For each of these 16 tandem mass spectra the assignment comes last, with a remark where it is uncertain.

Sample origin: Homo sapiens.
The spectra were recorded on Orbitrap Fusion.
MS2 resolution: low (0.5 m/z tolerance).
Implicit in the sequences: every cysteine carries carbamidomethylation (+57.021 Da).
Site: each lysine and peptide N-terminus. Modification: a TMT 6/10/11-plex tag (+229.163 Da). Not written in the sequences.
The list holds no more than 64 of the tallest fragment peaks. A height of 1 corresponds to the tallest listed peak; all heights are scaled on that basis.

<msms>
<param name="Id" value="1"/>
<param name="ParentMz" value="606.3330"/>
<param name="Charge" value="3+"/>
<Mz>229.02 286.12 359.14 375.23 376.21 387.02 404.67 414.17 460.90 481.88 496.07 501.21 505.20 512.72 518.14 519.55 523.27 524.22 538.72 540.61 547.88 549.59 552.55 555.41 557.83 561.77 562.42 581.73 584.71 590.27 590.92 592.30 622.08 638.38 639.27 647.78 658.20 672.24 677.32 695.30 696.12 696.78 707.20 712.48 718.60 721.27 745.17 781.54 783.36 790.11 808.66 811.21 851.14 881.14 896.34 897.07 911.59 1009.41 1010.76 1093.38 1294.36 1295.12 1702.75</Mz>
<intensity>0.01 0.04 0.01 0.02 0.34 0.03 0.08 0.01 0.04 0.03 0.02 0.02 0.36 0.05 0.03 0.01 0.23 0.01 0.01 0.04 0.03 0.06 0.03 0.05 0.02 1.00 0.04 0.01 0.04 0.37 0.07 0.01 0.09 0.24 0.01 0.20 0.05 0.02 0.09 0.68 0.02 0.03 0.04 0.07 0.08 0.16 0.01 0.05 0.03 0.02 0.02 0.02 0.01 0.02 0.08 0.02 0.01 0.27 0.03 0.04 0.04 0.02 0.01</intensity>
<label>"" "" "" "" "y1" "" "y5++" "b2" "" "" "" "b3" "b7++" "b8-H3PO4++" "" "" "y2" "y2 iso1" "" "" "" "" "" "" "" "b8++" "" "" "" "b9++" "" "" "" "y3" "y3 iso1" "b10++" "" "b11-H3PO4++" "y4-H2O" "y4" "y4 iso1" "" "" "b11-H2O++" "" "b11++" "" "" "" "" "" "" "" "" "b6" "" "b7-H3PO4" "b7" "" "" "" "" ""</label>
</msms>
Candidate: AISS[Phospho]LDLLGDFK [likely] or AIS[Phospho]SLDLLGDFK [long shot]

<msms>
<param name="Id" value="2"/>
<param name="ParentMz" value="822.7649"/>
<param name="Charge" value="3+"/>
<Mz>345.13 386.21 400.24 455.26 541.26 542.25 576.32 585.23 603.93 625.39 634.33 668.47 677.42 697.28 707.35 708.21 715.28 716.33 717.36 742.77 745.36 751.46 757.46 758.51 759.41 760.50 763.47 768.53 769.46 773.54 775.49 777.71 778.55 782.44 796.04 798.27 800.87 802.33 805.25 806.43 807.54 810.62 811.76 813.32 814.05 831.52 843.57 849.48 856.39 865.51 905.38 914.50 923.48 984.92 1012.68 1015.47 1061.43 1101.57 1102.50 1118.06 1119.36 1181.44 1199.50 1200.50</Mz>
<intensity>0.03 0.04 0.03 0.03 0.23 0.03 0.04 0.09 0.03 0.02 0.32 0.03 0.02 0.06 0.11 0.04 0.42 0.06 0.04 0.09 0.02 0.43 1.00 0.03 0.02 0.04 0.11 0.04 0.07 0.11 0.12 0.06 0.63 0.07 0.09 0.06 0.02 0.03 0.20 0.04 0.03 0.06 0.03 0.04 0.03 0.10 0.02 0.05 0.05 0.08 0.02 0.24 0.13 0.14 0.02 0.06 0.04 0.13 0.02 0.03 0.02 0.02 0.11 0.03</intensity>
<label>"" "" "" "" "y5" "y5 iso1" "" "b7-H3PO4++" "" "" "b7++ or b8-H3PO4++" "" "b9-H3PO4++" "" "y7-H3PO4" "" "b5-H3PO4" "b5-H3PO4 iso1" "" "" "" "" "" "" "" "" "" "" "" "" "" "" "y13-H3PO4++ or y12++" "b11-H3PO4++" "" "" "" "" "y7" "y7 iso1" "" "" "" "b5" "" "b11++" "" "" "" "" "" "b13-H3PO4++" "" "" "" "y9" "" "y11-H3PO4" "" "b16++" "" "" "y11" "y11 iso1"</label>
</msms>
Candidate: DLSTS[Phospho]PKPSPIPS[Phospho]PVLGR [toss-up] or DLS[Phospho]TSPKPSPIPS[Phospho]PVLGR [toss-up] or DLST[Phospho]SPKPSPIPS[Phospho]PVLGR [long shot]

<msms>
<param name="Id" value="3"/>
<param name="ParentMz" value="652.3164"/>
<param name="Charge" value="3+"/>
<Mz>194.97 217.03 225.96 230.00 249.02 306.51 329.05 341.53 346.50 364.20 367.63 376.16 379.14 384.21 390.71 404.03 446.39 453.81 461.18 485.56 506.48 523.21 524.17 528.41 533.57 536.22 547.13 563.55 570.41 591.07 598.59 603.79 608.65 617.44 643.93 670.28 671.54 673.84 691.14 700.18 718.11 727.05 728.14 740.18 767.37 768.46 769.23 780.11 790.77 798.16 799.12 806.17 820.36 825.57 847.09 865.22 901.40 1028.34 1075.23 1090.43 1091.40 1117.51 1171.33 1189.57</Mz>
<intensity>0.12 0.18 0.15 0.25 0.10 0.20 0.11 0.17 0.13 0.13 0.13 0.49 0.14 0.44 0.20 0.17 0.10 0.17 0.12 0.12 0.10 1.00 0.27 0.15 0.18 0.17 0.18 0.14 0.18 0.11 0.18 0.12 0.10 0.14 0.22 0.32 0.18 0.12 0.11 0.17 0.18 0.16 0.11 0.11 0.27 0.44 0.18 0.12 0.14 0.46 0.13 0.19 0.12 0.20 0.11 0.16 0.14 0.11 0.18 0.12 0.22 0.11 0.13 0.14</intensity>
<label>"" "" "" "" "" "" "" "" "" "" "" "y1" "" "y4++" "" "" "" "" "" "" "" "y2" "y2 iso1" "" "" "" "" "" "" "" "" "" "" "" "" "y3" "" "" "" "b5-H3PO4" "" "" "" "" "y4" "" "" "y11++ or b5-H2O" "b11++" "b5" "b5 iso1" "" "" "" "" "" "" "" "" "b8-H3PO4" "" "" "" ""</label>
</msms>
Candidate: S[Phospho]TDNAFENPFFK [toss-up] or ST[Phospho]DNAFENPFFK [toss-up]

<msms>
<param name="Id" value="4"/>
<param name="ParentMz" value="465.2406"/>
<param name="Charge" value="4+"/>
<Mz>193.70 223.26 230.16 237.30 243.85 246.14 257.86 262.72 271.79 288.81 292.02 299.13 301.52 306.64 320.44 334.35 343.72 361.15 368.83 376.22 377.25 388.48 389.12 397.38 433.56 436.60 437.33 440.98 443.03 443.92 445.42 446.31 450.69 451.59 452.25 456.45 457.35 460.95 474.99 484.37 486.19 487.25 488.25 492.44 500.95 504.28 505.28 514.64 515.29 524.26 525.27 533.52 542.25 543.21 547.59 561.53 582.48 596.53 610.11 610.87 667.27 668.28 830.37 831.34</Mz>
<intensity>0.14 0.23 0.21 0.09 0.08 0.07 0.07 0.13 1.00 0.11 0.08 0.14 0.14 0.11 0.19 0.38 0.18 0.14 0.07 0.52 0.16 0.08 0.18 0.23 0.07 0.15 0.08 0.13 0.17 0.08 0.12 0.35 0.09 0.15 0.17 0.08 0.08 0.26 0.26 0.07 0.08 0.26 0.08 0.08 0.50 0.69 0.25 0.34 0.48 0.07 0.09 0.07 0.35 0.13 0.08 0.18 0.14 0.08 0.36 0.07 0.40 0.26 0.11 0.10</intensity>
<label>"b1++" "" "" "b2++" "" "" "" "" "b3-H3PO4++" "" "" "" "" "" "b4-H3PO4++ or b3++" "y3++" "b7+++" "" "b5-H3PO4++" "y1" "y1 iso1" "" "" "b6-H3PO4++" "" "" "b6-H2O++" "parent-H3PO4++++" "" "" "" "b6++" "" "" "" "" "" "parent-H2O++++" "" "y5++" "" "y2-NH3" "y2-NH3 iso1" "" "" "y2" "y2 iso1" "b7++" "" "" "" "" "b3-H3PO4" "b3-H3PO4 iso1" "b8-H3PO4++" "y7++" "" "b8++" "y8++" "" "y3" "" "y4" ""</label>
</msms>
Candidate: RSS[Phospho]PPGHYYQK [very likely] or RS[Phospho]SPPGHYYQK [long shot]
Chemical formula: C75[13C]8H127N20[15N]2O24P
Calculated mass: 1856.9340 Da
Share of listed intensity explained: 58%
Backbone bonds with an ion: 9 of 10
Stretches of unproven order: P5-G6

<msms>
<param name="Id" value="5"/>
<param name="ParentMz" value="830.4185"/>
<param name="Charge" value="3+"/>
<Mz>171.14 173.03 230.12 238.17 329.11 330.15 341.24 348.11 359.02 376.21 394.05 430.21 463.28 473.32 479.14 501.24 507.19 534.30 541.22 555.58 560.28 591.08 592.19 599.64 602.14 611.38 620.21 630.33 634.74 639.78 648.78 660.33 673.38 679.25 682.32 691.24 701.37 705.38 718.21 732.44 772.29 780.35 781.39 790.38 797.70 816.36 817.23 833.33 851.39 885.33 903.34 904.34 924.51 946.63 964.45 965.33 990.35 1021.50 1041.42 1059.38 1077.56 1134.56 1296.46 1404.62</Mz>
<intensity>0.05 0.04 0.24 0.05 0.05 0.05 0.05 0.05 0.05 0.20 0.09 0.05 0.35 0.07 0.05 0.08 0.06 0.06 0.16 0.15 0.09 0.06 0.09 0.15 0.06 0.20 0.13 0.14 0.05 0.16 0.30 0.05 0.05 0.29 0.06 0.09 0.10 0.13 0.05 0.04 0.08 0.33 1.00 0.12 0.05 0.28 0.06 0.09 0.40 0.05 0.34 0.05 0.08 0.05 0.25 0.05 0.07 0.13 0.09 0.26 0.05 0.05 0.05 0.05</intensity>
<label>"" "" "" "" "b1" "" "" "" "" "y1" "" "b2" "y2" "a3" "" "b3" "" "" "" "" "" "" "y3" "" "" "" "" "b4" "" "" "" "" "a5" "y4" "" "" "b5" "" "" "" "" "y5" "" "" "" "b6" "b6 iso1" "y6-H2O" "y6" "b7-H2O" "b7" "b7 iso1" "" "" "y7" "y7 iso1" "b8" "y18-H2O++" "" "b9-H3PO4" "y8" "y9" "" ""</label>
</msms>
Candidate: VTAEADSSS[Phospho]PTGILATSESK [very likely]
Chemical formula: C96[13C]8H176N23[15N]2O42P
Calculated mass: 2488.2351 Da
Share of listed intensity explained: 48%
Backbone bonds with an ion: 17 of 19
Stretches of unproven order: S9-T11

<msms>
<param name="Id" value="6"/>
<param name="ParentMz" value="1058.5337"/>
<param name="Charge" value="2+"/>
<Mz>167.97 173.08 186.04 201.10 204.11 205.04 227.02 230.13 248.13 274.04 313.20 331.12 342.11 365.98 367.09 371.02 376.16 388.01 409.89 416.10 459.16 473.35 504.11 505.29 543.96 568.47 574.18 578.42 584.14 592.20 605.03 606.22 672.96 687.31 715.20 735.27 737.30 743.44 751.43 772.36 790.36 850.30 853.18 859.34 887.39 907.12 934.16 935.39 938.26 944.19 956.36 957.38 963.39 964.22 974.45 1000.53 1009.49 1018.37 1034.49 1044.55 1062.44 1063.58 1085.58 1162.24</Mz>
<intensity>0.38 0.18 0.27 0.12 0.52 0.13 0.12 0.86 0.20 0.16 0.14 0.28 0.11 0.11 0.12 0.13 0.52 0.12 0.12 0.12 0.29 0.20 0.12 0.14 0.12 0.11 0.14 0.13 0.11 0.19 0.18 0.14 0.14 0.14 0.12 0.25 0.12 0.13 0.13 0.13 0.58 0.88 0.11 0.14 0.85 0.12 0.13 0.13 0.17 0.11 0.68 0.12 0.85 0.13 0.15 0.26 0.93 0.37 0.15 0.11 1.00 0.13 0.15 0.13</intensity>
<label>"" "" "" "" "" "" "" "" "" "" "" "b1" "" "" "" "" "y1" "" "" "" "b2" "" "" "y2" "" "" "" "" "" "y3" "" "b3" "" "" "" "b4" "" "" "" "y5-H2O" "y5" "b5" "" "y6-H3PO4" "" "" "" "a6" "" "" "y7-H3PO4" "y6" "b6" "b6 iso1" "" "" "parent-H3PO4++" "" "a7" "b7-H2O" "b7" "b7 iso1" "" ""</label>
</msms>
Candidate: TQFEDLVPS[Phospho]PTSEK [very likely]
Chemical formula: C85[13C]8H149N18[15N]2O33P
Calculated mass: 2115.0543 Da
Share of listed intensity explained: 48%
Backbone bonds with an ion: 12 of 13
Stretches of unproven order: P10-T11

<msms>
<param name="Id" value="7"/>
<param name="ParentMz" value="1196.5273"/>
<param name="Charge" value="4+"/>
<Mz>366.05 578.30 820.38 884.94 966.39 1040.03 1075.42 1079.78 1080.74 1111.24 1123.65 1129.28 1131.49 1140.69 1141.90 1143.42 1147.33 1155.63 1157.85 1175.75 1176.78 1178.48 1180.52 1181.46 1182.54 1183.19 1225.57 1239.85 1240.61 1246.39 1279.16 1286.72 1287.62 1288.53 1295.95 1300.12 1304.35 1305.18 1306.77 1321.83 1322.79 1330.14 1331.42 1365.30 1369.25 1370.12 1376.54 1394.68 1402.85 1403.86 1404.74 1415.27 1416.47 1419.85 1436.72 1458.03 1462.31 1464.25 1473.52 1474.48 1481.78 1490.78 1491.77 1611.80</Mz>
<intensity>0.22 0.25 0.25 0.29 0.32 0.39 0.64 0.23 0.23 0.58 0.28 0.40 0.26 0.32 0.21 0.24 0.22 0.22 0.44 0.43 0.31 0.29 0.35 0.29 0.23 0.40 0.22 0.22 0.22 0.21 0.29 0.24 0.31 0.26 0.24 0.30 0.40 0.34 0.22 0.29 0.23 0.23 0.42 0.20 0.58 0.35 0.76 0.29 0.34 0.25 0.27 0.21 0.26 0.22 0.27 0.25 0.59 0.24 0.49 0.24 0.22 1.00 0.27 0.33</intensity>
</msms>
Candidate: no confident match

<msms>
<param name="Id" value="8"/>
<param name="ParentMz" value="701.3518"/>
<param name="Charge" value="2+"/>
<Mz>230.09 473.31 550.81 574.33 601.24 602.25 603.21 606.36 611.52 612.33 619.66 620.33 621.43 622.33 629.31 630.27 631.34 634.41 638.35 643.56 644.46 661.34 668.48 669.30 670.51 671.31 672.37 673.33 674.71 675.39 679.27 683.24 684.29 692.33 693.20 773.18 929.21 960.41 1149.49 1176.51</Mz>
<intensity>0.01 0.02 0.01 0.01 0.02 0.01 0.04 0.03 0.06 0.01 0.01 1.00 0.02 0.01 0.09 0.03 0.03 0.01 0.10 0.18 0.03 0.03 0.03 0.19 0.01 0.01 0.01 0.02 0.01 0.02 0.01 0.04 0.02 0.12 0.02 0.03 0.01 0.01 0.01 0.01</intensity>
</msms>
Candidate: no confident match

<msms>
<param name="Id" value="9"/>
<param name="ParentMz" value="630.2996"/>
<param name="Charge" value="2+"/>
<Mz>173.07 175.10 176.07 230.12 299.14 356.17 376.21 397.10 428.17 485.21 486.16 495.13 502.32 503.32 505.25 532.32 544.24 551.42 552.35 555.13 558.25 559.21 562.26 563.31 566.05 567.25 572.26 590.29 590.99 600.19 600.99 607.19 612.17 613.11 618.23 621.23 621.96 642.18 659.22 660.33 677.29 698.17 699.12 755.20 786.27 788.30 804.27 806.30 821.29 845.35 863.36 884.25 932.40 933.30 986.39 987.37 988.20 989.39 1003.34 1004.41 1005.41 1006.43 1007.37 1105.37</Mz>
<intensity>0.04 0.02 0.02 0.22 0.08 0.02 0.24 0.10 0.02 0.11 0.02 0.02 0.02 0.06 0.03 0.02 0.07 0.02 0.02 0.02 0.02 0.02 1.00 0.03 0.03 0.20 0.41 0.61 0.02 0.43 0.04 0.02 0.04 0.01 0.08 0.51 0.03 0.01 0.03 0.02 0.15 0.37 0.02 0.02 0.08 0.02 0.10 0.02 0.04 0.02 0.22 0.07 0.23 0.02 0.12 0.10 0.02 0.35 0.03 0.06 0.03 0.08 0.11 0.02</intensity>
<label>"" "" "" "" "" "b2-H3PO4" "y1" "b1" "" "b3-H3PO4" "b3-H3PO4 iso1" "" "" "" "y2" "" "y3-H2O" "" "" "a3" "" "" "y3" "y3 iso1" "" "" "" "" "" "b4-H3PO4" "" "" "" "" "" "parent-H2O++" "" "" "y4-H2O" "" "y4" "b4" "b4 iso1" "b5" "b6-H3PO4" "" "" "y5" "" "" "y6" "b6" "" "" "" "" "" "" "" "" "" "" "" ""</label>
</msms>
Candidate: S[Phospho]GEDGEK [near certain]
Chemical formula: C43[13C]8H85N10[15N]2O22P
Calculated mass: 1258.5848 Da
Share of listed intensity explained: 51%
Backbone bonds with an ion: 6 of 6
Stretches of unproven order: none

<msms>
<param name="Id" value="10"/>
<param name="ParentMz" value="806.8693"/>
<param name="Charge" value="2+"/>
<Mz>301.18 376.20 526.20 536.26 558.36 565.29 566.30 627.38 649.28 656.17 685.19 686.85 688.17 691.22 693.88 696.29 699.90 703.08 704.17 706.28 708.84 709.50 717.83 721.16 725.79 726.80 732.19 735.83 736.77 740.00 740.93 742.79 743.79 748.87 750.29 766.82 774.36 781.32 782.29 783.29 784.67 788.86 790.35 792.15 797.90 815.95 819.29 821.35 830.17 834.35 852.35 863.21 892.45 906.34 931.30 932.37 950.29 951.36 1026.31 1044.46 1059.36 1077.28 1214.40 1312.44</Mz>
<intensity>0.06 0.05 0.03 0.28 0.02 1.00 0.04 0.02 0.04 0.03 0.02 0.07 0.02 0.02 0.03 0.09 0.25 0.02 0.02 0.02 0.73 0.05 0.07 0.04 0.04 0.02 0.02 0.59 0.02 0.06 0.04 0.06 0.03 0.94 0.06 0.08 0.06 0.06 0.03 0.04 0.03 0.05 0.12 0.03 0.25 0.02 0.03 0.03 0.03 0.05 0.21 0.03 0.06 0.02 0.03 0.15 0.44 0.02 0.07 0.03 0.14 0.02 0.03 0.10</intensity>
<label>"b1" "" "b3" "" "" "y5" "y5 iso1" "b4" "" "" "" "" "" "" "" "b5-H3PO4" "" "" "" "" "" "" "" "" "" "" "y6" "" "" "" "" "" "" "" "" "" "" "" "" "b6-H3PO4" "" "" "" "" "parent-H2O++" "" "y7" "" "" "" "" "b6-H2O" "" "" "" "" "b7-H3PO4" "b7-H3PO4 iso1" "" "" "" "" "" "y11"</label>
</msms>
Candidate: APQTS[Phospho]SS[Phospho]PPPVR [likely] or APQT[Phospho]SSS[Phospho]PPPVR [long shot]

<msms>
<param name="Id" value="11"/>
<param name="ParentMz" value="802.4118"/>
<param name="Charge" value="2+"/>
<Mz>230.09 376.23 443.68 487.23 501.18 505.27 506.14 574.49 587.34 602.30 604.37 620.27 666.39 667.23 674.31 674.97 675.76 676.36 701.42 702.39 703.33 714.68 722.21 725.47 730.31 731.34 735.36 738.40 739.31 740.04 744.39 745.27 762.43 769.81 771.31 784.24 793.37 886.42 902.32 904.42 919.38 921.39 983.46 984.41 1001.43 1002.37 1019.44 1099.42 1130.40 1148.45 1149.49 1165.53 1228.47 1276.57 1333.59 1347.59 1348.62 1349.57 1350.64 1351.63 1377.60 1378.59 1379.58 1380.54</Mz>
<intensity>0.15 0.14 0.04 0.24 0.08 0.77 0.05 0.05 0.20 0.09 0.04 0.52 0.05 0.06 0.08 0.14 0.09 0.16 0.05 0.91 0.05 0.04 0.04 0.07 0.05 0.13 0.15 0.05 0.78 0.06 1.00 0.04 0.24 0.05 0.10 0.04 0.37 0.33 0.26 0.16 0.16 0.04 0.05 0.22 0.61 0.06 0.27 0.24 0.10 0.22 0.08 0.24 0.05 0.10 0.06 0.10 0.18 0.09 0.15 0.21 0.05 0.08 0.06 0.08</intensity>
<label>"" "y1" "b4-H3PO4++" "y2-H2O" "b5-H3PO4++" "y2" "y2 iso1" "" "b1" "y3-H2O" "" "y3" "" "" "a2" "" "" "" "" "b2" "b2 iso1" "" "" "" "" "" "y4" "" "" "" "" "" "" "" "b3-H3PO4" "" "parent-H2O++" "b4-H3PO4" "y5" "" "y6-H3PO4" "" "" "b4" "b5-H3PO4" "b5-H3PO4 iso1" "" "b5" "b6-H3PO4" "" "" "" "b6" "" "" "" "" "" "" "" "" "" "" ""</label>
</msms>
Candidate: KDS[Phospho]DDEK [near certain]
Chemical formula: C56[13C]12H114N12[15N]3O26P
Calculated mass: 1602.8111 Da
Share of listed intensity explained: 51%
Backbone bonds with an ion: 6 of 6
Stretches of unproven order: none

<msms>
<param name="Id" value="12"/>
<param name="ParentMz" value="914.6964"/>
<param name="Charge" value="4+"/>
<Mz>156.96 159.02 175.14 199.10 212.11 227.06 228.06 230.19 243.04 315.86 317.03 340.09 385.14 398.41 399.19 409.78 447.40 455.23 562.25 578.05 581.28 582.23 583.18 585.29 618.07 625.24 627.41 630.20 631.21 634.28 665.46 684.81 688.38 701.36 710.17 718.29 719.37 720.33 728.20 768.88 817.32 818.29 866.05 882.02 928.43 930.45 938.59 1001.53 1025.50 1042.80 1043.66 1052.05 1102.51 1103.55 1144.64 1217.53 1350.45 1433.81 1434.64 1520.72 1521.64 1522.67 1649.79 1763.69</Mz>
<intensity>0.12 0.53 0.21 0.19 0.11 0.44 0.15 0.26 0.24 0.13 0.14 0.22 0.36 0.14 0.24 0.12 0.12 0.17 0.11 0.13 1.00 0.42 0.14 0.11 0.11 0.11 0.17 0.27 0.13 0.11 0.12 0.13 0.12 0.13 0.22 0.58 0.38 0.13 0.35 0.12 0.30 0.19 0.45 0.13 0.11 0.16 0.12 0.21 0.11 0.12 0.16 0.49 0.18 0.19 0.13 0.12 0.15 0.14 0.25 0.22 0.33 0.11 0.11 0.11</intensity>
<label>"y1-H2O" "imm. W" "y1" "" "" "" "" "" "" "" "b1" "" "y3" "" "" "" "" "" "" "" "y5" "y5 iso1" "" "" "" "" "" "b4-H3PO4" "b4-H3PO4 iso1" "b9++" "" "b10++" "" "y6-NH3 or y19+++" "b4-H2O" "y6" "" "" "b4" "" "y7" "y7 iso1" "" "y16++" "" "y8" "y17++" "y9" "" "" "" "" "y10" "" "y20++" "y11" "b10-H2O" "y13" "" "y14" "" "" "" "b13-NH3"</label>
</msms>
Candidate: SPS[Phospho]M[Oxidation]PSLNQTWPELNQSSEDTAIVHPVPIR [likely] or S[Phospho]PSM[Oxidation]PSLNQTWPELNQSSEDTAIVHPVPIR [long shot]

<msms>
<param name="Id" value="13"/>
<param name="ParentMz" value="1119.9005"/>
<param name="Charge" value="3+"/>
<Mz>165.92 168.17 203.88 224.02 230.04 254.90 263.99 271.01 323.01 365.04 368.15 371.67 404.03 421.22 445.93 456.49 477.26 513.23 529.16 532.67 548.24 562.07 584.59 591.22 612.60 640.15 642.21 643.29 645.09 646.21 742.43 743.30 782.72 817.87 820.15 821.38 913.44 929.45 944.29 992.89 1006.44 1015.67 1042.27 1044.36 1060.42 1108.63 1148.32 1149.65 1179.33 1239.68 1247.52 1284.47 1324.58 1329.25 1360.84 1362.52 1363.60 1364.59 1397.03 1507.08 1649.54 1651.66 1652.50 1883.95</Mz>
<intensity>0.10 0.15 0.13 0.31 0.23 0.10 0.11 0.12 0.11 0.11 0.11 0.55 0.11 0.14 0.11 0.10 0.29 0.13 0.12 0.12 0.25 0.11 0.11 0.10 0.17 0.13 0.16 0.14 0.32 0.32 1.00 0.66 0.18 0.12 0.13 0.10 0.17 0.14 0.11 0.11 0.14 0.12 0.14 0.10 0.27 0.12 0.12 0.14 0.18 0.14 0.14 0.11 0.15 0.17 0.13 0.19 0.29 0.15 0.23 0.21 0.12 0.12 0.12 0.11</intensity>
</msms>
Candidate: not identified

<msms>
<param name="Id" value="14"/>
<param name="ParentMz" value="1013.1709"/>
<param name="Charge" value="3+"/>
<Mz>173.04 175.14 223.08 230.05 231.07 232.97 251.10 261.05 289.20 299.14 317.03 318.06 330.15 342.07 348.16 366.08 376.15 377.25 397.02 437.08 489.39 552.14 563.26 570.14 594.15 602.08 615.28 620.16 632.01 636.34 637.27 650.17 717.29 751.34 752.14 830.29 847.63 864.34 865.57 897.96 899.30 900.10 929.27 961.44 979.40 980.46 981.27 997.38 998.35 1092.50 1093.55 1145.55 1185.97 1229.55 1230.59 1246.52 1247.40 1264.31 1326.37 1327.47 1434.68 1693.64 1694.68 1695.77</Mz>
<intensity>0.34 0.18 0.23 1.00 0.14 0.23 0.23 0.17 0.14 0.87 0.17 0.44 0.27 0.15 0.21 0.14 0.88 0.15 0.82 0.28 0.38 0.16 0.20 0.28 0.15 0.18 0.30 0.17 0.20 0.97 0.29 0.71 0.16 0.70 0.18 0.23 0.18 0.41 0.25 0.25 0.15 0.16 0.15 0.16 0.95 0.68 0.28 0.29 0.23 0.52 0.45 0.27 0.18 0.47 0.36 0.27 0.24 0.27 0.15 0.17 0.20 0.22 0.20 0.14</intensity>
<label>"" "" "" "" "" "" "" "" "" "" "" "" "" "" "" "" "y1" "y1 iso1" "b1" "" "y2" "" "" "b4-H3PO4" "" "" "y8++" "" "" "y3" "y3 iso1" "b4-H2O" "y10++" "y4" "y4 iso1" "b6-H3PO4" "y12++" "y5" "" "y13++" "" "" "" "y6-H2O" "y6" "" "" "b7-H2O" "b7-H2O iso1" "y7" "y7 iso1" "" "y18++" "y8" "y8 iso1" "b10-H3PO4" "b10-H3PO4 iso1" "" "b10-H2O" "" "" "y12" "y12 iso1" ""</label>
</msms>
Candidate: S[Phospho]PSSPYSVETPYGFHLDLDFLK [likely] or SPSS[Phospho]PYSVETPYGFHLDLDFLK [long shot]

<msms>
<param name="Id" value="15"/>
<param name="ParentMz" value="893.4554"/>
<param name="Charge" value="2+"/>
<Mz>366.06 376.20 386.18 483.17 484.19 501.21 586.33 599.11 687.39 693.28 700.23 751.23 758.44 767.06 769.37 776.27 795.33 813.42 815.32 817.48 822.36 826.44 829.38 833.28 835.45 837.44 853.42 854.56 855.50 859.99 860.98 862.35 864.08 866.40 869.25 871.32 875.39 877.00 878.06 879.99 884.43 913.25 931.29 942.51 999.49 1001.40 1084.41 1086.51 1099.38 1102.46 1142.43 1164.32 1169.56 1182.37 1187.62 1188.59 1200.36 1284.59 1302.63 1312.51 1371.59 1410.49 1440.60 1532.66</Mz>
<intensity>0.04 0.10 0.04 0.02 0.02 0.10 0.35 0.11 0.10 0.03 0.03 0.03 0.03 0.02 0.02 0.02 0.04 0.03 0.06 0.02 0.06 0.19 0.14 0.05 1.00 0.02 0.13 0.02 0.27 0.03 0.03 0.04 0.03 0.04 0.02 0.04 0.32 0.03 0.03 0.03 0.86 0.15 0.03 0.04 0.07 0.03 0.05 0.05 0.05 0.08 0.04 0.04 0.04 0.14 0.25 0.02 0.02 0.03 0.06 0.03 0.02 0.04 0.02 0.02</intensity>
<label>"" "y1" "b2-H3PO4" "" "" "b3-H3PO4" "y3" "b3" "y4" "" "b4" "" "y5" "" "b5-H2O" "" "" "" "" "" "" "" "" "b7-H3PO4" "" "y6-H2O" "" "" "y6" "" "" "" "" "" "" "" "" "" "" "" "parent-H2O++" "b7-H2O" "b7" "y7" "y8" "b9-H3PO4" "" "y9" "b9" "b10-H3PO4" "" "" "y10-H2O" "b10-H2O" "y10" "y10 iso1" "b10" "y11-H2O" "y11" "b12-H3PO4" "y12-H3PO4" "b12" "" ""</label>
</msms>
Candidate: SS[Phospho]DTSGSPATPLK [likely] or S[Phospho]SDTSGSPATPLK [long shot]

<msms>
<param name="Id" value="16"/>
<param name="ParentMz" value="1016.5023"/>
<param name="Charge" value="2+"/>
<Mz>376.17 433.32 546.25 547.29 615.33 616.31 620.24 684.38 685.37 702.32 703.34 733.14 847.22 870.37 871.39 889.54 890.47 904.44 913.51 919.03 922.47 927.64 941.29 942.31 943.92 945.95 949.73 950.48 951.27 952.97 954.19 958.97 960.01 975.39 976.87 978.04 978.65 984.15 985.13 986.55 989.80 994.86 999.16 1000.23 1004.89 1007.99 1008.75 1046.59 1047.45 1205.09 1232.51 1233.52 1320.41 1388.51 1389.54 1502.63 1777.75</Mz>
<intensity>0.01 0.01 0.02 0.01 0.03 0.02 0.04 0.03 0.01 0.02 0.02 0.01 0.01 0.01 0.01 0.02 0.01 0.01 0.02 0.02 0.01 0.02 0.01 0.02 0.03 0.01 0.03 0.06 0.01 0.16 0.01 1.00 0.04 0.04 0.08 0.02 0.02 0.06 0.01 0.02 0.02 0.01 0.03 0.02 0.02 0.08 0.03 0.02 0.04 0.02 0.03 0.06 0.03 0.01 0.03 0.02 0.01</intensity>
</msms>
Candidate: no reliable match